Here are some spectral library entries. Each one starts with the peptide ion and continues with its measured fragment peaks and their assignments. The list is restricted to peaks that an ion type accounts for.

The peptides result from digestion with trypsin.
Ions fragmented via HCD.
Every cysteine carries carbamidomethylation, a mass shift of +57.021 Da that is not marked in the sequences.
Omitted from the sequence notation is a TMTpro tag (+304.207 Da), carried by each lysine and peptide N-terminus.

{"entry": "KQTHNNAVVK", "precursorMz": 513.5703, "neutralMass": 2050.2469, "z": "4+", "mass_to_charge": [110.072, 229.093, 305.215, 368.566, 369.262, 406.580, 433.295, 438.919, 444.595, 451.320, 468.274, 474.811, 483.816, 550.389, 552.345, 609.367, 649.458, 666.388, 701.907, 720.495], "rel_int": [45, 10, 11, 17, 8, 62, 18, 24, 81, 79, 41, 10, 56, 100, 32, 8, 30, 10, 8, 10], "label": ["imm H", "int(NN)", "intact tag", "b4+++", "b1++", "b5+++", "b2++", "y9+++", "b6+++", "y1+", "b7+++", "b3-H2O++", "b3++", "y2+", "b4++", "b5++", "y3+", "b6++", "b7++", "y4+"]}
Match confidence: 0.99

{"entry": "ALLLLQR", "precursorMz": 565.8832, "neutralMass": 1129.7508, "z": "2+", "mass_to_charge": [101.071, 112.087, 158.093, 175.119, 286.151, 303.178, 305.215, 340.260, 348.256, 376.252, 399.236, 416.262, 489.336, 529.346, 602.420, 715.504, 755.514, 828.588], "rel_int": [12, 11, 12, 100, 25, 15, 23, 11, 10, 30, 11, 13, 54, 13, 91, 77, 16, 17], "label": ["imm Q", "imm R-NH3", "y1-NH3+", "y1+", "y2-NH3+", "y2+", "intact tag", "int(LLL)", "a1+", "b1+", "y3-NH3+", "y3+", "b2+", "y4+", "b3+", "b4+", "y6+", "b5+"]}
Match confidence: 0.99

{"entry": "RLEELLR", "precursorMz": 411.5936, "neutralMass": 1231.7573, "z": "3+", "mass_to_charge": [102.055, 112.087, 158.093, 175.119, 231.162, 243.134, 271.177, 288.203, 305.214, 352.225, 372.177, 401.287, 416.746, 473.289, 512.320, 530.333, 557.374, 641.362, 659.373, 772.457], "rel_int": [16, 20, 23, 100, 9, 8, 16, 13, 6, 9, 8, 27, 40, 15, 7, 32, 12, 12, 30, 43], "label": ["imm E", "imm R-NH3", "y1-NH3+", "y1+", "b1++", "int(LE)", "y2-NH3+", "y2+", "intact tag", "b3++", "int(LEE)", "y3+", "b4++", "b5++", "y4-H2O+", "y4+", "b2-NH3+", "y5-H2O+", "y5+", "y6+"]}
Match confidence: 0.99